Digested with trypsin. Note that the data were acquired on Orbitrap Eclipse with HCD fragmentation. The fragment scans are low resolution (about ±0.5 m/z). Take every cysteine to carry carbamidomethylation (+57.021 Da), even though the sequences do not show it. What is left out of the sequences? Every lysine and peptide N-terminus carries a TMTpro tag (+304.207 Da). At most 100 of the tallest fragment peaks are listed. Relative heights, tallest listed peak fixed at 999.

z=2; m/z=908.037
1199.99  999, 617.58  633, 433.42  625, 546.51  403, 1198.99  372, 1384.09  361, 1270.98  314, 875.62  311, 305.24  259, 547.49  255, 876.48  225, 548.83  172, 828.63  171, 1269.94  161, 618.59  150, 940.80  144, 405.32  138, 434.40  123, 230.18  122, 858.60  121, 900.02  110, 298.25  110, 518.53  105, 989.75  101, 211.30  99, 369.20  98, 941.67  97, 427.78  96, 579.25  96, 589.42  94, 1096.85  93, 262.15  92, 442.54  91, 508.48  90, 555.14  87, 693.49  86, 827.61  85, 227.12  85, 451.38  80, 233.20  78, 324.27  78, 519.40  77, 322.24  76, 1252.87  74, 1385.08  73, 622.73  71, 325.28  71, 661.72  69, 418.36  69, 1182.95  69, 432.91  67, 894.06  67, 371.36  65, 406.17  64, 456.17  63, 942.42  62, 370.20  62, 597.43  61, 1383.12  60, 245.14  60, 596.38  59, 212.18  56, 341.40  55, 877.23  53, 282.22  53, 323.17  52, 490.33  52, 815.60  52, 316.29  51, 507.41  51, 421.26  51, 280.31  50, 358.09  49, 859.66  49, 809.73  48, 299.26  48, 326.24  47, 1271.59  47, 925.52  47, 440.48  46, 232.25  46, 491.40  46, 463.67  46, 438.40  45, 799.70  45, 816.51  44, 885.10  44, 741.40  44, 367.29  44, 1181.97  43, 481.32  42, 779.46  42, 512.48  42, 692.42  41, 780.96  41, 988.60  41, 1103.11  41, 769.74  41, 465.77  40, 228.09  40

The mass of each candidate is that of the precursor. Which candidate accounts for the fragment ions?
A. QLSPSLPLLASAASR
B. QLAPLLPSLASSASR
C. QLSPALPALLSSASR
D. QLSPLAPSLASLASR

B
Tally of matched b and y ions: 8 for A, 13 for B, 9 for C and 7 for D.

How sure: high, 99%
Peak identities: 316.29 = y3-NH3 | 405.32 = a1 | 433.42 = b1 | 434.40 = b1 iso1 | 438.40 = y9^2 | 490.33 = y5-NH3 | 507.41 = y5 | 518.53 = a2 | 546.51 = b2 | 589.42 = a3 | 617.58 = b3 | 618.59 = b3 iso1 | 799.70 = a5 | 809.73 = b5-H2O | 827.61 = b5 | 858.60 = y9-NH3 | 859.66 = y9-NH3 iso1 | 875.62 = y9 | 876.48 = y9 iso1 | 900.02 = precursor-NH3^2 | 940.80 = b6 | 941.67 = b6 iso1 | 988.60 = y10 | 1096.85 = a8 | 1198.99 = y12 | 1252.87 = y13-NH3 | 1269.94 = y13